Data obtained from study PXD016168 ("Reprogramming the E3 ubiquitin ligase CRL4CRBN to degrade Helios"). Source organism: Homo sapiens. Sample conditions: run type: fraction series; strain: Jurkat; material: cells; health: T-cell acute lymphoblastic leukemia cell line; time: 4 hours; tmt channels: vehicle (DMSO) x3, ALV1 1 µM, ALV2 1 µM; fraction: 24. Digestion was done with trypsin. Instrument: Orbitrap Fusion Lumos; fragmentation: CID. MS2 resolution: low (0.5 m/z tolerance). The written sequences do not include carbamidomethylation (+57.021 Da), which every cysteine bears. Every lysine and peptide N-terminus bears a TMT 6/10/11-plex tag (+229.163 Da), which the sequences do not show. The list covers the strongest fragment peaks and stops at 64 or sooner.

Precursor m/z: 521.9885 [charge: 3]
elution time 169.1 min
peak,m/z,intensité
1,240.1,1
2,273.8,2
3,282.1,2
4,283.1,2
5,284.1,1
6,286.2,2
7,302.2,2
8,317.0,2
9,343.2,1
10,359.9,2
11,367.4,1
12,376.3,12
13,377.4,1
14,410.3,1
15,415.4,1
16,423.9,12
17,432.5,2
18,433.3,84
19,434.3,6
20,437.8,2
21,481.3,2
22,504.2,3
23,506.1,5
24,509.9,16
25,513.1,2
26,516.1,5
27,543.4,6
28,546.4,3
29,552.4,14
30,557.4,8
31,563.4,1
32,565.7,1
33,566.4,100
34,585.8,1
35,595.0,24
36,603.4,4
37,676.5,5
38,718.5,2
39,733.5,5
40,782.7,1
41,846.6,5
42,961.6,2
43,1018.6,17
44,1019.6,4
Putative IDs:
1. YGLIGLN(+0.98)GIGK | 99%
Calculated monoisotopic mass: 1562.9438 Da; Precursor error: -0.1 ppm; Share of listed intensity explained: 84%; Bond coverage: 7 of 10; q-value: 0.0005; Source protein: ATP-binding cassette sub-family F member 2 (ABCF2, Q9UG63); Residues: 114-124; Observed mass: 1562.944 Da; Order not shown by the fragments: Y1-I4
Annotated peaks: 376.3 y1 | 433.3 y2 | 546.4 y3 | 603.4 y4 | 718.5 y5 | 676.5 b4 | 733.5 b5 | 846.6 b6 | 423.9 b6²⁺ | 961.6 b7 | 1018.6 b8 | 509.9 b8²⁺ | 566.4 b9²⁺ | 595.0 b10²⁺ | 557.4 b9-H2O²⁺ | 516.1 parent-H2O³⁺ | 377.4 y1 M+1 | 434.3 y2 M+1 | 1019.6 b8 M+1